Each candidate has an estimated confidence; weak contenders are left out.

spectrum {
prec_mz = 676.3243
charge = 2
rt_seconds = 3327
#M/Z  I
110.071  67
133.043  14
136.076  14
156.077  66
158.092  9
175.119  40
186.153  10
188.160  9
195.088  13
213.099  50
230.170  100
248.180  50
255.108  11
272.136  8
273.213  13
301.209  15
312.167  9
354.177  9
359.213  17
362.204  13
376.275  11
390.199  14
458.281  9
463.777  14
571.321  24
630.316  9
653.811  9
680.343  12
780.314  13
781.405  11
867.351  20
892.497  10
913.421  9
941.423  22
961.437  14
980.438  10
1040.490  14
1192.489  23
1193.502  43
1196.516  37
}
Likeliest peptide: [TMT6plex]-GETYTC[Carbamidomethyl]VVGH (prob. 90%)
Modifications: a TMT 6/10/11-plex tag on the N-terminus and carbamidomethylation on C6 | Formula: C55[13C]4H91N14[15N]O19S | Monoisotopic mass: 1350.6441 Da | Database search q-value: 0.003 | Observed mass: 1350.634 Da | Cleavage: one end was not made by the enzyme | Order not shown by the fragments: G1-Y4, T5-C6
Fragment annotation:
imm(H)	110.071
imm(C(cam))	133.043
imm(Y)	136.076
y1	156.077
y2-H2O	195.088
y2	213.099
tag ion	230.170
y3	312.167
b4	680.343
b6	941.423
b7	1040.490

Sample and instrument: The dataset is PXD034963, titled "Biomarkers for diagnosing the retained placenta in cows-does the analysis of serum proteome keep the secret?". Sample: Bos taurus. Experimental condition: material: serum; time: 12-24 h after calving; mixed groups: retained placenta and physiologic puerperium samples plus pooled internal standard. Digestion of the proteins employed trypsin. MS used: Q Exactive.